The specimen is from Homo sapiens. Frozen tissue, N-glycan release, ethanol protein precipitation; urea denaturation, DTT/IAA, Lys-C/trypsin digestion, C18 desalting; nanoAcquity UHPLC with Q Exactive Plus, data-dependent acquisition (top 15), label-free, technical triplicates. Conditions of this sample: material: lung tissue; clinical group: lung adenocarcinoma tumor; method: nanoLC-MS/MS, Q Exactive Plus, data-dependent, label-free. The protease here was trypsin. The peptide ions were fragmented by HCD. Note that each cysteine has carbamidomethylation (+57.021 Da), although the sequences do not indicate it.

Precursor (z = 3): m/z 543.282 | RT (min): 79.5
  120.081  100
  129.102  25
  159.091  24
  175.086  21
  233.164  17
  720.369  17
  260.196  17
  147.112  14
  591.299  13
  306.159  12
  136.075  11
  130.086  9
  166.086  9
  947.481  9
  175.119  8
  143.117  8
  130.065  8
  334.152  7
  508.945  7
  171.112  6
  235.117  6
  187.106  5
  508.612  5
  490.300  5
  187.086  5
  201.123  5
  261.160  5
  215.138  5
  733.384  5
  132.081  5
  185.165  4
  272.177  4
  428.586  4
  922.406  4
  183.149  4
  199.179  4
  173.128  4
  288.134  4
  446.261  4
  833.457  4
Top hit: FWLPHN(+0.98)VTWADLK [confident, 99%]
PTMs: deamidation on N6
Elemental formula: C80H110N18O19
Explained intensity: 59%
Protein: Ceramide synthase 6 (CERS6, Q6ZMG9)
Protein positions: 13-25
Order taken from the database: F1-W2, P4-H5, N6-V7, T8-W9, A10-D11
Identified fragments:
* 120.081 = immonium F
* 129.102 = y1-H2O
* 159.091 = immonium W
* 260.196 = y2
* 147.112 = y1
* 591.299 = y10^2+
* 306.159 = a2
* 130.086 = y1-NH3
* 947.481 = y8
* 334.152 = b2
* 235.117 = int PH
* 201.123 = int VT
* 733.384 = y6
* 173.128 = int VT-CO
* 288.134 = int TW
* 446.261 = y4